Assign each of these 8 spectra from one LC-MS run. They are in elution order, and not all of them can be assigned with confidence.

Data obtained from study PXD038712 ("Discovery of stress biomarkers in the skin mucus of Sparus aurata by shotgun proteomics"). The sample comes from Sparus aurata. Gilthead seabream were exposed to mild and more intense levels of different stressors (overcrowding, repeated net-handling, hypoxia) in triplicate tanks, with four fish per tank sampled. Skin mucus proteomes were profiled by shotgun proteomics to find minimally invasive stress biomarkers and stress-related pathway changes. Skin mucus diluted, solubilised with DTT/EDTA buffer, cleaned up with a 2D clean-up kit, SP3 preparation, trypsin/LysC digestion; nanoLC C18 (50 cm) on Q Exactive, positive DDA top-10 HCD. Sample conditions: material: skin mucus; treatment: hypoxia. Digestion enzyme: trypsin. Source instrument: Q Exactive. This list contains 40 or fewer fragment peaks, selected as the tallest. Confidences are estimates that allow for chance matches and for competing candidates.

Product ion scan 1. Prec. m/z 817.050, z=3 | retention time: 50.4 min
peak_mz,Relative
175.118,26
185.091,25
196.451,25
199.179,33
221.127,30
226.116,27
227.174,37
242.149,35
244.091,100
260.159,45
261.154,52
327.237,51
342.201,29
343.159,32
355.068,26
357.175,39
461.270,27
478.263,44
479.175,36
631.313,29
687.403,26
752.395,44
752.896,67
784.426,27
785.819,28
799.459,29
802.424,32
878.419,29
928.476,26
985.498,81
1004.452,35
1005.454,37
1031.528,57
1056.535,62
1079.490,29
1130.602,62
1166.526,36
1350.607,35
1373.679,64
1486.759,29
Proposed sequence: GLAGLQDGQGSNPSSSNSSQDSLNK picked at isotope +1 85%
Annotation:
* 242.149 = b3
* 261.154 = y2
* 461.270 = y4
* 878.419 = y8
* 1079.490 = y10
* 1166.526 = y11
* 1350.607 = y13

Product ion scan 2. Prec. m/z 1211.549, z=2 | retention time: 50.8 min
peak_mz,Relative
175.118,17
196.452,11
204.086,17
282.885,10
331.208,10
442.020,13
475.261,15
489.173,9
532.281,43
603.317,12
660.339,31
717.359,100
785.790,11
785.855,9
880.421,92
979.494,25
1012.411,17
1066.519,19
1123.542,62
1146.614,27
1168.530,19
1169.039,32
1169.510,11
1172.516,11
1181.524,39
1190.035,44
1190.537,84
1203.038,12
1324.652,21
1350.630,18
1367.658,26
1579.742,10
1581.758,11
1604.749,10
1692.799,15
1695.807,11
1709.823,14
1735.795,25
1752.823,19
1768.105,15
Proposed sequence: SMSSGGYGGGGRRSGSVYGGAGGSGVR picked at isotope +2 90%
Annotation:
* 175.118 = y1
* 331.208 = y3
* 475.261 = y5
* 489.173 = b6-H2O
* 532.281 = y6
* 603.317 = y7
* 660.339 = y8
* 717.359 = y9
* 880.421 = y10
* 979.494 = y11
* 1066.519 = y12
* 1123.542 = y13

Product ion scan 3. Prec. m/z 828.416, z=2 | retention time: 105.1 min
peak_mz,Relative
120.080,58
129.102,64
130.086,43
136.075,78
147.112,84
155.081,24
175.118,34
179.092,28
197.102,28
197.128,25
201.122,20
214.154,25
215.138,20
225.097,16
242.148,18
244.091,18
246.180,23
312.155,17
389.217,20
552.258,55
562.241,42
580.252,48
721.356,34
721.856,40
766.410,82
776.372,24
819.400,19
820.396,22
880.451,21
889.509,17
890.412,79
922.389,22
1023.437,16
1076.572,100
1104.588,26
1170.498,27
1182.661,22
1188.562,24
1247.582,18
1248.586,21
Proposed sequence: C[+39.9949]LVSHPVNPPYYVK 35%
Annotation:
* 129.102 = y1-H2O
* 130.086 = y1-NH3
* 136.075 = imm Y
* 147.112 = y1
* 197.102 = int. SH-CO
* 197.128 = int. PV
* 225.097 = int. SH
* 246.180 = y2
* 552.258 = a5
* 562.241 = b5-H2O
* 580.252 = b5
* 766.410 = y6
* 776.372 = b7
* 819.400 = prec-H2O^2+
* 880.451 = y7
* 890.412 = b8
* 1076.572 = y9
* 1247.582 = b11
* 1248.586 = b11 isotope

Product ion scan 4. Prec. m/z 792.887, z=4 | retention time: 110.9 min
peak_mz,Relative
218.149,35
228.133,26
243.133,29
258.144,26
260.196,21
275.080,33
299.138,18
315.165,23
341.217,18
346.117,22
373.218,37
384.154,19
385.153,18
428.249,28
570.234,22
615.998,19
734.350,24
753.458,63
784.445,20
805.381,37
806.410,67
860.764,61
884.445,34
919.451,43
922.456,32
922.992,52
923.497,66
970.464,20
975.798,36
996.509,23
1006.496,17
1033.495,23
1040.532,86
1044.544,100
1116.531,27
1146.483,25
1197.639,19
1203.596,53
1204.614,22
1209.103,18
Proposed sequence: EIC[+57.0215]NAYTELNDPIRQRELFEQQAMAK picked at isotope +1 90%
Annotation:
* 218.149 = y2
* 243.133 = b2
* 346.117 = int. C[+57.0215]NA
* 385.153 = b3-H2O
* 570.234 = b5-H2O
* 805.381 = y7
* 806.410 = y20^3+
* 860.764 = y21^3+
* 884.445 = y22^3+
* 922.456 = y23^3+
* 922.992 = y15^2+
* 923.497 = y15^2+ isotope
* 975.798 = y24^3+
* 1209.103 = y20^2+

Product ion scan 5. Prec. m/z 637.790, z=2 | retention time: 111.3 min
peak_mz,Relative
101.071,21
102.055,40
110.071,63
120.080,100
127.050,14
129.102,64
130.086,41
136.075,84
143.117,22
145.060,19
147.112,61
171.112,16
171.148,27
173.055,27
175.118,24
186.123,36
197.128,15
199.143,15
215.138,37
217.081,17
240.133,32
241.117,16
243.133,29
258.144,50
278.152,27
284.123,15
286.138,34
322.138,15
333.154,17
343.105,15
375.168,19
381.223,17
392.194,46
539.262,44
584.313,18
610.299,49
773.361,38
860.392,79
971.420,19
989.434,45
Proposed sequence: N[+0.9840]GLESYAFNMK 98%
Annotation:
* 102.055 = imm E
* 120.080 = imm F
* 129.102 = y1-H2O
* 130.086 = y1-NH3
* 136.075 = imm Y
* 143.117 = int. GL-CO
* 145.060 = a2
* 147.112 = y1
* 171.112 = int. GL
* 173.055 = b2
* 215.138 = int. LE-CO
* 217.081 = int. ES
* 243.133 = int. LE
* 258.144 = a3
* 278.152 = y2
* 286.138 = b3
* 322.138 = int. SYA
* 333.154 = int. AFN
* 375.168 = y3-NH3
* 392.194 = y3
* 539.262 = y4
* 610.299 = y5
* 773.361 = y6
* 860.392 = y7
* 971.420 = y8-H2O
* 989.434 = y8

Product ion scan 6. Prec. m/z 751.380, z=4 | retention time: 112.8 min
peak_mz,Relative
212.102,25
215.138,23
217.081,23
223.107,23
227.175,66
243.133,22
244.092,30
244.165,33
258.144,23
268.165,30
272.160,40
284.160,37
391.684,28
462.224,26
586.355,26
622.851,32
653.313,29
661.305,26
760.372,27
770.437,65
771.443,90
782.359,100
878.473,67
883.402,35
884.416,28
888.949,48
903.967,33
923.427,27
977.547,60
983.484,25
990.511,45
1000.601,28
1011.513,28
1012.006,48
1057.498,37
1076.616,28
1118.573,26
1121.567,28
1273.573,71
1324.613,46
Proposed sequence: ALSDHHVYLEGTLLKPNMVTPGHSC[+57.0215]PK picked at isotope +1 90%
Annotation:
* 244.165 = y2
* 272.160 = b3
* 391.684 = y7^2+
* 462.224 = b8^2+
* 653.313 = b12-H2O^2+
* 661.305 = b6
* 760.372 = b7
* 782.359 = y7
* 883.402 = y8
* 923.427 = b8
* 983.484 = y18^2+
* 1121.567 = y20^2+
* 1324.613 = y12

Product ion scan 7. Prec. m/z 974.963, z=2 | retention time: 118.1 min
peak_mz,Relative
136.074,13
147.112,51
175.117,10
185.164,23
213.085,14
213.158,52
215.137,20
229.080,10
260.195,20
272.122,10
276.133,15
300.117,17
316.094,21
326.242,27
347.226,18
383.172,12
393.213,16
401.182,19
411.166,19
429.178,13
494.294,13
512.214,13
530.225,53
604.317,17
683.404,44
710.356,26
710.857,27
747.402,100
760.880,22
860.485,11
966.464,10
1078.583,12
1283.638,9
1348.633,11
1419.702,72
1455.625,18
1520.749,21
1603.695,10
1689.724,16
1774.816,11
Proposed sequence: C[+39.9949]ATITPDEARVEEFSLK 40%
Annotation:
* 147.112 = y1
* 213.085 = int. PD
* 215.137 = int. TI
* 260.195 = y2
* 316.094 = b3
* 347.226 = y3
* 401.182 = a4
* 411.166 = b4-H2O
* 429.178 = b4
* 494.294 = y4
* 512.214 = b5-H2O
* 530.225 = b5
* 604.317 = y10^2+
* 710.356 = y12^2+
* 710.857 = y12^2+ isotope
* 760.880 = y13^2+
* 1078.583 = y9
* 1419.702 = y12
* 1455.625 = b13
* 1520.749 = y13
* 1689.724 = b15

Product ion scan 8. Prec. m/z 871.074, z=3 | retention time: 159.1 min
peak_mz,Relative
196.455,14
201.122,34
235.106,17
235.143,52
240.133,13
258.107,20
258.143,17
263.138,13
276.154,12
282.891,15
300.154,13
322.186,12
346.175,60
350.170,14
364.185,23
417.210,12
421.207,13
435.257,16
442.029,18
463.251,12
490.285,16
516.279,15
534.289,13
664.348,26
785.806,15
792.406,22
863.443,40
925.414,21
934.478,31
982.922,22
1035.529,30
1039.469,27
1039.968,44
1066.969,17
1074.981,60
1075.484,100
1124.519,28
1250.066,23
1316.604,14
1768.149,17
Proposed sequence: LSYVALDFEQEMQTAAQSSTLEK and a sodium ion in place of a proton (+21.982 Da), position not fixed by the fragments 90%
Annotation:
* 201.122 = b2
* 235.143 = int. YV-CO
* 258.107 = int. QE
* 258.143 = y2-H2O
* 263.138 = int. YV
* 276.154 = y2
* 300.154 = int. ALD
* 346.175 = b3-H2O
* 350.170 = int. SYV
* 364.185 = b3
* 421.207 = int. SYVA
* 435.257 = a4
* 463.251 = b4
* 490.285 = y4
* 516.279 = b5-H2O
* 534.289 = b5
* 664.348 = y6
* 792.406 = y7
* 863.443 = y8
* 925.414 = y16^2+
* 934.478 = y9
* 982.922 = y17^2+
* 1035.529 = y10
* 1039.469 = y18^2+
* 1039.968 = y18^2+ isotope
* 1074.981 = y19^2+
* 1075.484 = y19^2+ isotope
* 1124.519 = y20^2+